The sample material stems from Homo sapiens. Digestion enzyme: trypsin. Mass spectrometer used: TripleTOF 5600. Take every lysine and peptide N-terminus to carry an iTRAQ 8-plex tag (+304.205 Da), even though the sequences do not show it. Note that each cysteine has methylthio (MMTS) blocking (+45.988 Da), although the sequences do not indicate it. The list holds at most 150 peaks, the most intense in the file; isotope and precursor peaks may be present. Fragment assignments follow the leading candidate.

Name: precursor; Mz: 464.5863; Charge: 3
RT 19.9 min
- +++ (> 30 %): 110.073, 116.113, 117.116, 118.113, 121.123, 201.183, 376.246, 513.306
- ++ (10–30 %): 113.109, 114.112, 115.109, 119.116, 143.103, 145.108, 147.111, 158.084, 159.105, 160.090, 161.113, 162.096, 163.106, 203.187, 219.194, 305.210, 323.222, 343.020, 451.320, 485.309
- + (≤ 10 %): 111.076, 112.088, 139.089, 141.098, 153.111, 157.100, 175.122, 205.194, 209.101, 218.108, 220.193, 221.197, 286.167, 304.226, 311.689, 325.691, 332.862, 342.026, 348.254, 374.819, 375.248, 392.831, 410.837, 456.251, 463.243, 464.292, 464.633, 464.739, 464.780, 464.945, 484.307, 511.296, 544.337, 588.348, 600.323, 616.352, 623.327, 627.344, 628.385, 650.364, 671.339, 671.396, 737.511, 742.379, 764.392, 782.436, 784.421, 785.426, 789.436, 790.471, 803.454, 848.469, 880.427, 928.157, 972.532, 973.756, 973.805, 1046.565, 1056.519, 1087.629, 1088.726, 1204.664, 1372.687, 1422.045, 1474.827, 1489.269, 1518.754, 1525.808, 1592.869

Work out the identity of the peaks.
imm. H: 110.073
imm. H M+1: 111.076
reporter: 113.109
reporter: 114.112
reporter: 115.109
reporter: 116.113
reporter: 117.116
reporter: 118.113
reporter: 119.116
whole tag: 305.210
b3^2+: 325.691
a1: 348.254
b1: 376.246
y1: 451.320
a2: 485.309
b2: 513.306
y2: 600.323
b3: 650.364
y3: 671.339
y4: 742.379

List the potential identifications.
  AHHAACK (99%)